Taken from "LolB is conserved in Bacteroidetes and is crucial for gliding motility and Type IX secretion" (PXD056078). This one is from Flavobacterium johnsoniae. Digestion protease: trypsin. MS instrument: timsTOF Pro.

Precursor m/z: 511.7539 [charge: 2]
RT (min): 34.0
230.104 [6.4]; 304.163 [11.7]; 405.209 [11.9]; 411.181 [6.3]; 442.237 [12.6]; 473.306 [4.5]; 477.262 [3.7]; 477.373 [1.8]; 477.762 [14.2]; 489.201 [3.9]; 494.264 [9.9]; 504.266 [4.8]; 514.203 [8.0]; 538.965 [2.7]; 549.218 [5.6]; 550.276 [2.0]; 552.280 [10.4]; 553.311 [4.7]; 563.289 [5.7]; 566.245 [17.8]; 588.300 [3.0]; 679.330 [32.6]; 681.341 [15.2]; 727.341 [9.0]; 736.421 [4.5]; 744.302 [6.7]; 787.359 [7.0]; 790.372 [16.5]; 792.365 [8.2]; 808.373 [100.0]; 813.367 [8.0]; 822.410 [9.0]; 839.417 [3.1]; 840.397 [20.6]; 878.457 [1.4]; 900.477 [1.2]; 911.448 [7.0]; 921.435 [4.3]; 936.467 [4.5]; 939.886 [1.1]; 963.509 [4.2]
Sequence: TIELMMER (prob. 0.99)
Modified residues: none | Elemental formula: C42H75N11O14S2 | Calculated monoisotopic mass: 1021.4936 Da | Precursor mass error: -0.4 ppm | Intensity explained: 40% | From protein: HAD-superfamily hydrolase, subfamily IA, variant 3 (Fjoh_0350, A5FN28) | Organism: Flavobacterium johnsoniae | Order taken from the database: T1-I2, E7-R8
Interpreted peaks: y6 (808.373) | y5 (679.330) | y4 (566.245) | y2 (304.163) | y4-NH3 (549.218)